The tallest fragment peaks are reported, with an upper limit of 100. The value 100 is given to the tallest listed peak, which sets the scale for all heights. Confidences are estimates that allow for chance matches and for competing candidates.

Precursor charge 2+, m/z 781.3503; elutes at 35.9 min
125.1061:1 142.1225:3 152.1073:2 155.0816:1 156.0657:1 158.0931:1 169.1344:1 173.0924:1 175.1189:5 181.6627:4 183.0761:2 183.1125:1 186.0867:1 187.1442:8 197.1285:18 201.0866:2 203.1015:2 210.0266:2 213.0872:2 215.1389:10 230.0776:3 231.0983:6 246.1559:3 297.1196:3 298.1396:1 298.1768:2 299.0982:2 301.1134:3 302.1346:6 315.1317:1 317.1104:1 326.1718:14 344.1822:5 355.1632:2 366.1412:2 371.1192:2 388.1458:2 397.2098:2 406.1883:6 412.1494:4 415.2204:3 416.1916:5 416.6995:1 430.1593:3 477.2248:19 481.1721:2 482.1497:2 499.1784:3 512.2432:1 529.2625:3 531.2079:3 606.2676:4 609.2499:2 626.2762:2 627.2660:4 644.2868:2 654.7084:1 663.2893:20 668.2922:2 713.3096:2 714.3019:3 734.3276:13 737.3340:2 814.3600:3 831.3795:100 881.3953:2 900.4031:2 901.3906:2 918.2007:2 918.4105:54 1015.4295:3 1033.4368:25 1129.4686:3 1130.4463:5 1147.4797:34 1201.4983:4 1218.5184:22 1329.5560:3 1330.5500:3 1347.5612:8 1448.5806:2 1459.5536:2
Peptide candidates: {"LTEANDSPAGEAC(+57.02)AR": 0.99}
Modified residues: carbamidomethylation on C13 | Theoretical neutral mass: 1560.6838 Da | Error: +1.4 ppm | Backbone bonds with an ion: 13 of 14 | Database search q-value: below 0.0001 | Source protein: ESX-1 secretion system protein EccA1 (eccA1, P9WPH9) | Protein positions: 192-206 | Species: Mycobacterium tuberculosis | Stretches of unproven order: L1-T2
Assignments: 175.1189 y1, 246.1559 y2, 406.1883 y3, 477.2248 y4, 606.2676 y5, 663.2893 y6, 734.3276 y7, 831.3795 y8, 416.1916 y8++, 918.4105 y9, 1033.4368 y10, 1147.4797 y11, 1218.5184 y12, 1347.5612 y13, 215.1389 b2, 344.1822 b3, 415.2204 b4, 529.2625 b5, 644.2868 b6, 158.0931 y1-NH3, 814.3600 y8-NH3, 900.4031 y9-H2O, 901.3906 y9-NH3, 1015.4295 y10-H2O, 1129.4686 y11-H2O, 1130.4463 y11-NH3, 1201.4983 y12-NH3, 1329.5560 y13-H2O, 197.1285 b2-H2O, 326.1718 b3-H2O, 397.2098 b4-H2O, 626.2762 b6-H2O, 627.2660 b6-NH3, 713.3096 b7-H2O, 714.3019 b7-NH3, 881.3953 b9-H2O, 187.1442 a2, 173.0924 int EA-CO, 183.0761 int EA-H2O, 186.0867 int AN, 201.0866 int EA, 203.1015 int TE-CO, 213.0872 int TE-H2O, 230.0776 int ND, 231.0983 int TE, 297.1196 int EAN-H2O, 299.0982 int NDS-H2O, 301.1134 int AND, 302.1346 int TEA, 315.1317 int EAN, 317.1104 int NDS, 355.1632 int PAGE, 388.1458 int ANDS, 430.1593 int EAND, 1330.5500 y13-H2O iso1

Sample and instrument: Sample species: Mycobacterium tuberculosis H37Rv. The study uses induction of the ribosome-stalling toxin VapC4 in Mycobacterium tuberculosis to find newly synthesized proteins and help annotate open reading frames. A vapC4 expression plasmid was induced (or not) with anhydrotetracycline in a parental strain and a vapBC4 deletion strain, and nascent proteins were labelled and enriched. Digestion was done with trypsin. These spectra were measured on Orbitrap Eclipse.